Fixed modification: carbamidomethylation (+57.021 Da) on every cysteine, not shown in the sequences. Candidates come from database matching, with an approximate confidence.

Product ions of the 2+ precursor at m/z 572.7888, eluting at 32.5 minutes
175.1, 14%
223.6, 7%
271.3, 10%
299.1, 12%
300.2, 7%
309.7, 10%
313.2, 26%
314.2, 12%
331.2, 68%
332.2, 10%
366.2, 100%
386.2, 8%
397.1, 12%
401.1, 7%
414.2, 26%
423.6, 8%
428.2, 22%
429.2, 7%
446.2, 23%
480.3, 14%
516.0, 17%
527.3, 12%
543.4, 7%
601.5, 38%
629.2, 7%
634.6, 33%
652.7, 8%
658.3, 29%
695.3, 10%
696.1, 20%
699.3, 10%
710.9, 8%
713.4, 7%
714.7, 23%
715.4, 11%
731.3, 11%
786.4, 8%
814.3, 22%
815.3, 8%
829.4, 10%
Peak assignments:
175.1 → y1 +R
331.2 → y2 +R
446.2 → y3 +D
309.7 → y5^2+ +GD
731.3 → y6 +L
366.2 → y6^2+
423.6 → y7^2+ +D
480.3 → y8^2+ +L
299.1 → b3 +NAL
414.2 → b4 +D
527.3 → b5 +L
699.3 → b7 +GD
814.3 → b8 +D
313.2 → y2-18
428.2 → y3-18
713.4 → y6-18
397.1 → b4-17
271.3 → a3
386.2 → a4
786.4 → a8
815.3 → b8 isotope
Rank 1: NALDLGDDRR (confidence 99%)
Modified residues: none
Calculated mass: 1143.5632 Da
Intensity explained: 62%
Bonds covered: 7 of 9
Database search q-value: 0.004
Neutral mass: 1143.563 Da

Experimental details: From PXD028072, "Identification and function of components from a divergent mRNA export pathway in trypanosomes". Origin (species): Trypanosoma cruzi Dm28c. Sample conditions: strain: Dm28c; treatment: pull-down bait TcSub2. Digestion protease: trypsin. The experiment used LTQ Orbitrap XL ETD as its mass spectrometer. Fragment masses are of low resolution, good to about 0.5 m/z.